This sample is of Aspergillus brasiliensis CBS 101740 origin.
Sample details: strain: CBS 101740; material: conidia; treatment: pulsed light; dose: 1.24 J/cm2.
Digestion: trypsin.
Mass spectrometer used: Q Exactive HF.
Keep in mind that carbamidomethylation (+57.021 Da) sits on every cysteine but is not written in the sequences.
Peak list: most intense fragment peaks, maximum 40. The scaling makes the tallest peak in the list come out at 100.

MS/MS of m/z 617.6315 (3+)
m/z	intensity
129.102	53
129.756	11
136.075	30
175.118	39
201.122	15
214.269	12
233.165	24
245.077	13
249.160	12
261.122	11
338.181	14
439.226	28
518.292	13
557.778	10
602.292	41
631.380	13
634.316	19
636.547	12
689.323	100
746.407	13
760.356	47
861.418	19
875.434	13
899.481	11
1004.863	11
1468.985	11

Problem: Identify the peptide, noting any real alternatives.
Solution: IFKEIDEDTASYTYR
Est. probability: 99%

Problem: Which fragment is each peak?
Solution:
y1	175.12
y2	338.18
y3	439.23
y4	602.29
y5	689.32
y6	760.36
y7	861.42
b4	518.29
b5	631.38
b6	746.41
b7	875.43
a2	233.17
DE internal	245.08
Imm-Y	136.08

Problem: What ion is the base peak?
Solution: You are looking at y5 at m/z 689.323, which corresponds to the last 5 residues (SYTYR), charge 1+.